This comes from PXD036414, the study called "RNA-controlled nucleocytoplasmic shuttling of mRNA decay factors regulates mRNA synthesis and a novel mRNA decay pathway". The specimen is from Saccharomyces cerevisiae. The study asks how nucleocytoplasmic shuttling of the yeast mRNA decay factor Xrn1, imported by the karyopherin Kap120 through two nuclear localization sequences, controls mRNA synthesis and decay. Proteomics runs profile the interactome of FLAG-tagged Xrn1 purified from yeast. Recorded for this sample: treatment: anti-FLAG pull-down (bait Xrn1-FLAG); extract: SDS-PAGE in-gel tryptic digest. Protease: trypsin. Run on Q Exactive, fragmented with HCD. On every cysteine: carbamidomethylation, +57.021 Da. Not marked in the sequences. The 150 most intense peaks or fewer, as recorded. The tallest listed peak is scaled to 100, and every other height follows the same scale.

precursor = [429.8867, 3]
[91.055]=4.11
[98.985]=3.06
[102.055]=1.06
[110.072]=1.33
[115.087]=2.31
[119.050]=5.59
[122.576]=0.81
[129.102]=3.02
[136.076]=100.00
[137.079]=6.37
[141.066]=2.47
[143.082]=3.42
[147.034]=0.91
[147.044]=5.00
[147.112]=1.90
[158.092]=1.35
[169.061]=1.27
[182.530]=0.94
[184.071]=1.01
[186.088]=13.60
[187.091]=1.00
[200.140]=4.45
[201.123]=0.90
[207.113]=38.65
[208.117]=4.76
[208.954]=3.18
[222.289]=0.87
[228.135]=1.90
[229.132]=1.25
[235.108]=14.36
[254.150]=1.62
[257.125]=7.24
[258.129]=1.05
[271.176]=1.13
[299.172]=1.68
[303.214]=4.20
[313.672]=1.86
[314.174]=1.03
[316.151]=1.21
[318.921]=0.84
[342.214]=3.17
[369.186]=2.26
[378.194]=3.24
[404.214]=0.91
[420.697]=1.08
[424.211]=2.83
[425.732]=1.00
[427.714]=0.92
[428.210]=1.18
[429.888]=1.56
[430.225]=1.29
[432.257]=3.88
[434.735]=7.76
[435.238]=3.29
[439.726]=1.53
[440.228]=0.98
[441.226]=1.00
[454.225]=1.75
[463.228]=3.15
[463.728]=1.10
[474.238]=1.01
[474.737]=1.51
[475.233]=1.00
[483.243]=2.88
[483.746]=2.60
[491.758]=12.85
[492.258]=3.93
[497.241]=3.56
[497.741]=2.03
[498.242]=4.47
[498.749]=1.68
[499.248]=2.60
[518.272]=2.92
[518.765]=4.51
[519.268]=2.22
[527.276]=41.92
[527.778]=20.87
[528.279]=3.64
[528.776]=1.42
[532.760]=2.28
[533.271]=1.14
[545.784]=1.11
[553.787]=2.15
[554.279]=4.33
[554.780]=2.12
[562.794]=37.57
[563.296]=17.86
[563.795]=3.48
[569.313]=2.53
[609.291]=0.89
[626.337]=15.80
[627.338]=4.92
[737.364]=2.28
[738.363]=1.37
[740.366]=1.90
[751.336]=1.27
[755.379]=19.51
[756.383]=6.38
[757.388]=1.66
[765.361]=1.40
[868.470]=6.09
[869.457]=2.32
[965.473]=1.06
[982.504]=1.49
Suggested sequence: YAANIEGHERK (very high, 99%)
Error: +1.2 ppm
From protein: 5'-3' exoribonuclease 1 (XRN1, P22147)
Ions assigned:
m/z 147.112: y1
m/z 303.214: y2
m/z 432.257: y3
m/z 569.313: y4
m/z 626.337: y5
m/z 313.672: y5^2
m/z 755.379: y6
m/z 378.194: y6^2
m/z 868.470: y7
m/z 434.735: y7^2
m/z 982.504: y8
m/z 491.758: y8^2
m/z 527.276: y9^2
m/z 562.794: y10^2
m/z 235.108: b2
m/z 533.271: b5
m/z 129.102: y1-H2O
m/z 737.364: y6-H2O
m/z 369.186: y6-H2O^2
m/z 425.732: y7-H2O^2
m/z 965.473: y8-NH3
m/z 483.243: y8-NH3^2
m/z 518.272: y9-H2O^2
m/z 518.765: y9-NH3^2
m/z 553.787: y10-H2O^2
m/z 554.279: y10-NH3^2
m/z 207.113: a2
m/z 424.211: p-NH3^3
m/z 429.888: p^3
m/z 115.087: int(AA-CO)
m/z 143.082: int(AA)
m/z 158.092: int(AN-CO)
m/z 186.088: int(AN)
m/z 200.140: int(NI-CO)
m/z 228.135: int(NI)
m/z 257.125: int(AAN)
m/z 299.172: int(ANI)
m/z 102.055: Imm-E
m/z 110.072: Imm-H
m/z 136.076: Imm-Y
m/z 137.079: Imm-Y M+1
m/z 187.091: int(AN) M+1
m/z 208.117: a2 M+1
m/z 258.129: int(AAN) M+1
m/z 314.174: y5^2 M+1
m/z 430.225: p^3 M+1
m/z 435.238: y7^2 M+1
m/z 483.746: y8-NH3^2 M+1
m/z 492.258: y8^2 M+1
m/z 519.268: y9-NH3^2 M+1
m/z 527.778: y9^2 M+1
m/z 528.279: y9^2 M+2
m/z 528.776: y9^2 M+3
m/z 554.780: y10-NH3^2 M+1
m/z 563.296: y10^2 M+1
m/z 563.795: y10^2 M+2
m/z 627.338: y5 M+1
m/z 738.363: y6-H2O M+1
m/z 756.383: y6 M+1
m/z 757.388: y6 M+2